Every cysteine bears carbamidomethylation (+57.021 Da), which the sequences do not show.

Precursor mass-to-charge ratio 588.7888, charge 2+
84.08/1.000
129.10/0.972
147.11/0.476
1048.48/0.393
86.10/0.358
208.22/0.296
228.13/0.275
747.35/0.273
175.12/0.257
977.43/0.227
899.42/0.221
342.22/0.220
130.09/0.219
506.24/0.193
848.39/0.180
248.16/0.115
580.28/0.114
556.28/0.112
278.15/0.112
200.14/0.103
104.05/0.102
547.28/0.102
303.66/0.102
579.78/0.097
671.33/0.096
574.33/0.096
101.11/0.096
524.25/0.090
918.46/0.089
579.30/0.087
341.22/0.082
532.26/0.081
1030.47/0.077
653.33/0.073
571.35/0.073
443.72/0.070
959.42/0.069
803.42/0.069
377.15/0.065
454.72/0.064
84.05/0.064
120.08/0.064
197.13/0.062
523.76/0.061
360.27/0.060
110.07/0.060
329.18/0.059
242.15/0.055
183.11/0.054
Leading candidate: KAETGPSPMMK (99%)
Modified residues: none
Theoretical neutral mass: 1175.5679 Da
Precursor mass error: -4.1 ppm
Backbone bonds with an ion: 7 of 10
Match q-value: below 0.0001
Measured neutral mass: 1175.563 Da
Interpreted peaks:
84.08: K-NH3 immonium
129.10: y1-H2O
147.11: y1
1048.48: y10
747.35: y7
977.43: y9
899.42: b9
130.09: y1-NH3
506.24: y4
848.39: y8
580.28: precursor-NH3²⁺
278.15: y2
200.14: b2
104.05: M immonium
579.78: precursor-H2O²⁺
671.33: b7
101.11: a1
1030.47: b10
653.33: b7-H2O
959.42: y9-H2O
84.05: E-H2O immonium
329.18: b3
183.11: b2-NH3

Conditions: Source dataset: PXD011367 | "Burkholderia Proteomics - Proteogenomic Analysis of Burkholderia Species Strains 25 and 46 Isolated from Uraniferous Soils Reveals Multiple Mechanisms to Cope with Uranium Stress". The sample material stems from Burkholderia sp. H5.7(2011). Proteolysis: trypsin. MS/MS acquired on Q Exactive.